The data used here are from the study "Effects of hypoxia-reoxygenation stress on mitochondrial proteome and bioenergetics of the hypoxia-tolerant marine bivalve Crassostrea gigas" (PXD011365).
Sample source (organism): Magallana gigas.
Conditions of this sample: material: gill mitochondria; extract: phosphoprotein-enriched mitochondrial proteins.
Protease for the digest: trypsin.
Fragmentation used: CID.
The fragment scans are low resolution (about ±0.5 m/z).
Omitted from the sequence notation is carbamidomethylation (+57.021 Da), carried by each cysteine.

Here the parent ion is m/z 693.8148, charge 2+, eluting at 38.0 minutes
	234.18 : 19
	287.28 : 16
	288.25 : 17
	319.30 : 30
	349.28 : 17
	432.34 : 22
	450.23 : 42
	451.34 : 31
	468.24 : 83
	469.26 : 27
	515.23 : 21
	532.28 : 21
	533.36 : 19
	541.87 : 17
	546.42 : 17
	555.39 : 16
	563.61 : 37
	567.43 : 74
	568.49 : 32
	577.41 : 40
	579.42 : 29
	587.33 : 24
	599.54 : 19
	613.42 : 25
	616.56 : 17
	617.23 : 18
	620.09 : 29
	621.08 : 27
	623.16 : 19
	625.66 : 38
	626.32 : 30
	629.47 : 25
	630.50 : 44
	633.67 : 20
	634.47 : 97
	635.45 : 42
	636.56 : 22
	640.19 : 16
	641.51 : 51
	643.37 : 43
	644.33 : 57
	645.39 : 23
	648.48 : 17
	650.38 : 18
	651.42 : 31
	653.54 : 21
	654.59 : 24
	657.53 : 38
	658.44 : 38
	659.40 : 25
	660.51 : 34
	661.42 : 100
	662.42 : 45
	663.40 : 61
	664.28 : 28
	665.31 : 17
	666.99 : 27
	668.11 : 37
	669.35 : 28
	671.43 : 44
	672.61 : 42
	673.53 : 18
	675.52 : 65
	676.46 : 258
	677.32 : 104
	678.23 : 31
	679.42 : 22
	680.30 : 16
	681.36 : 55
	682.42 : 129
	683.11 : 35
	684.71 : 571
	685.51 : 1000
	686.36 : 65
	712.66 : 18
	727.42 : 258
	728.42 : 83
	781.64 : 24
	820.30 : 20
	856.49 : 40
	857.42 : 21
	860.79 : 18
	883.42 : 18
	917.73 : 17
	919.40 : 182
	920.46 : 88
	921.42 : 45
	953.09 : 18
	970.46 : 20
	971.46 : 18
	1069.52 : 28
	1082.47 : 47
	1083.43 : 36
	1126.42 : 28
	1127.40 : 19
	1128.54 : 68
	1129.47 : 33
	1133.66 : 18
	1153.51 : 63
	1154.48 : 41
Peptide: STMKEENVYANT, confident, 99%
Modifications: none
Precursor error: +1.3 ppm
Backbone bonds with an ion: 6 of 11
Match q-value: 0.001
Peak labels: 450.23 (y4-H2O+) | 468.24 (y4+) | 469.26 (y4+ 13C) | 567.43 (y5+) | 568.49 (y5+ 13C) | 634.47 (b11++) | 663.40 (y6-H2O+) | 681.36 (y6+) | 684.71 (prec-H2O++) | 919.40 (b8+) | 920.46 (b8+ 13C) | 1082.47 (b9+) | 1083.43 (b9+ 13C) | 1153.51 (b10+) | 1154.48 (b10+ 13C)